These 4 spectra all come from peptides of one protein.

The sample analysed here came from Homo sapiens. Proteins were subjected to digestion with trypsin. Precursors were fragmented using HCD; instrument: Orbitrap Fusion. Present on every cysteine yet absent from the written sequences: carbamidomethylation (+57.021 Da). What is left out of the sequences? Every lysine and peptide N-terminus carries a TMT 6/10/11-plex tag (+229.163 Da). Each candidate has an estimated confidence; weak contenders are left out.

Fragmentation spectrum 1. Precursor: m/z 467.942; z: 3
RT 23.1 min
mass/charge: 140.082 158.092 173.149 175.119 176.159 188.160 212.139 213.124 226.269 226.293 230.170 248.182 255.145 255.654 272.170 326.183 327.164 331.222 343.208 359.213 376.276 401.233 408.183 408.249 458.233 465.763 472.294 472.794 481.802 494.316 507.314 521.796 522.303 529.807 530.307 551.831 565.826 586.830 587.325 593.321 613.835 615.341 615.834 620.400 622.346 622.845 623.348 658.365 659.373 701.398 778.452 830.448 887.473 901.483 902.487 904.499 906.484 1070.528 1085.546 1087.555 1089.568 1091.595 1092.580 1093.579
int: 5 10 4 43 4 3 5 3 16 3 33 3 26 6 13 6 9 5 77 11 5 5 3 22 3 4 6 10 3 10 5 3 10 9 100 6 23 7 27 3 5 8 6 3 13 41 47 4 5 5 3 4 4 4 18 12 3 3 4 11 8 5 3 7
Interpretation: ELDKDAPR
Probability: 99%
Peak identities: y1 = 175.119, y2 = 272.170, y3 = 343.208, y4 = 458.233, y5^2+ = 408.249, y6^2+ = 465.763, y7^2+ = 522.303, b1 = 359.213, b2 = 472.294, b3 = 587.325, b4^2+ = 472.794, b5^2+ = 530.307, b6^2+ = 565.826, y1-17 = 158.092, y2-17 = 255.145, y3-17 = 326.183, b5-17^2+ = 521.796, internal-LDKD = 701.398, cleaved tag = 230.170

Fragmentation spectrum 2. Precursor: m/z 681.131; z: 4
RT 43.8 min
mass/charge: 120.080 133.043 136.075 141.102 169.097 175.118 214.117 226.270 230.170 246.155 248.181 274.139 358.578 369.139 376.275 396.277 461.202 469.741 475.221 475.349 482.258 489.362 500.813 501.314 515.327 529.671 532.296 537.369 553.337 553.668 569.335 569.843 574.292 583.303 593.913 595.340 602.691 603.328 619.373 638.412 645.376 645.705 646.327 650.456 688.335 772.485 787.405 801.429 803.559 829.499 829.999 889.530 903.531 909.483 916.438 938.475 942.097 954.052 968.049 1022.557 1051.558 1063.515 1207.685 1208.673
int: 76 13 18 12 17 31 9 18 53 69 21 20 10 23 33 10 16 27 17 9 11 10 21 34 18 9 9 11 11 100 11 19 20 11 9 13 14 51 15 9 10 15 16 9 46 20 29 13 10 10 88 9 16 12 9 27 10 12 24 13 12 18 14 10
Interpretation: KKELIEDDFEVNVNDAR
Probability: 99%
Peak identities: y1 = 175.118, y2 = 246.155, y4 = 475.221, y5 = 574.292, y6 = 688.335, y7 = 787.405, y8 = 916.438, y9 = 1063.515, b3^2+ = 537.369, b3^3+ = 358.578, b4^2+ = 593.913, b4^3+ = 396.277, b5^2+ = 650.456, b7^2+ = 772.485, b7^3+ = 515.327, b8^2+ = 829.999, b8^3+ = 553.668, b9^2+ = 903.531, b9^3+ = 602.691, b10^2+ = 968.049, b10^3+ = 645.705, internal-VN = 214.117, Imm-F = 120.080, cleaved tag = 230.170

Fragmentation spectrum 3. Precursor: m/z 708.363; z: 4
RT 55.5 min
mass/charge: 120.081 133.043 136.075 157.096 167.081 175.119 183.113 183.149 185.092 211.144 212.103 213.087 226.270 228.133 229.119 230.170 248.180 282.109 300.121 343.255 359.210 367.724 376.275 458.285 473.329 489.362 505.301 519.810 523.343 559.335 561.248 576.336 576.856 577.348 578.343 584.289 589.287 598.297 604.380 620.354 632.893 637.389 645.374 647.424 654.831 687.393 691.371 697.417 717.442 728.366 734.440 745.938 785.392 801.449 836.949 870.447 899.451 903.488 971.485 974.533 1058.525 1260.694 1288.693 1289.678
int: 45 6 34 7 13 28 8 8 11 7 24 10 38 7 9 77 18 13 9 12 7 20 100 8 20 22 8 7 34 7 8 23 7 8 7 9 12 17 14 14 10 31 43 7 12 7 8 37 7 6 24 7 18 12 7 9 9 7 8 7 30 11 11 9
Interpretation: FQAMYTSHLFNLDPSDPNFK
Probability: 99%
Peak identities: y1 = 376.275, y2 = 523.343, y3 = 637.389, y4 = 734.440, y4^2+ = 367.724, b2 = 505.301, b3 = 576.336, b5 = 870.447, b6 = 971.485, b7 = 1058.525, b8^2+ = 598.297, b9^2+ = 654.831, b10^2+ = 728.366, b11^2+ = 785.392, b13^2+ = 899.451, y3-17 = 620.354, y4-17^2+ = 359.210, b8-18^2+ = 589.287, internal-PS-28 = 157.096, internal-PS-18 = 167.081, internal-PS = 185.092, internal-PN = 212.103, internal-DP = 213.087, internal-NL = 228.133, internal-LD = 229.119, internal-DPS-18 = 282.109, internal-DPS = 300.121, Imm-F = 120.081, Imm-Y = 136.075, cleaved tag = 230.170

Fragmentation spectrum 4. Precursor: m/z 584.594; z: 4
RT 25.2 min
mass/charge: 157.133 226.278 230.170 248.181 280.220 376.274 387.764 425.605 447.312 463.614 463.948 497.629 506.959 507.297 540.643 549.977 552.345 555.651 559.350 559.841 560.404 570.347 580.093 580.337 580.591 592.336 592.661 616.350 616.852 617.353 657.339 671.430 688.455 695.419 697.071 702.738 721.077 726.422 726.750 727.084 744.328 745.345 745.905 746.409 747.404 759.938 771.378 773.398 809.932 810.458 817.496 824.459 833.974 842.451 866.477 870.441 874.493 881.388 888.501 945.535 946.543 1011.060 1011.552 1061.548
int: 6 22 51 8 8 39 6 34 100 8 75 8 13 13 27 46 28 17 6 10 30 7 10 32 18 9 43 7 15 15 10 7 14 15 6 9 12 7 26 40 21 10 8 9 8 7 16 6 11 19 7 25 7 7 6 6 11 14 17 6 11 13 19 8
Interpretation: KSQKDDEEQIAK
Probability: 99%
Peak identities: y1 = 376.274, y2 = 447.312, y4 = 688.455, y5 = 817.496, y6 = 946.543, b5^3+ = 425.605, b6^2+ = 695.419, b6^3+ = 463.948, b7^2+ = 759.938, b7^3+ = 506.959, b8^2+ = 824.459, b8^3+ = 549.977, b9^3+ = 592.661, y4-17 = 671.430, precursor-18^4+ = 580.093, precursor-17^4+ = 580.337, cleaved tag = 230.170, b7^3+ M+1 = 507.297, precursor-17^4+ M+1 = 580.591

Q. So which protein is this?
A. ESF1 homolog (ESF1, Q9H501).

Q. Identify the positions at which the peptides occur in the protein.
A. ELDKDAPR (335-342), KSQKDDEEQIAK (570-581), KKELIEDDFEVNVNDAR (745-761), FQAMYTSHLFNLDPSDPNFK (762-781).

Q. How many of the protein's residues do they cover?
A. 57 of the 851 residues, or 7%.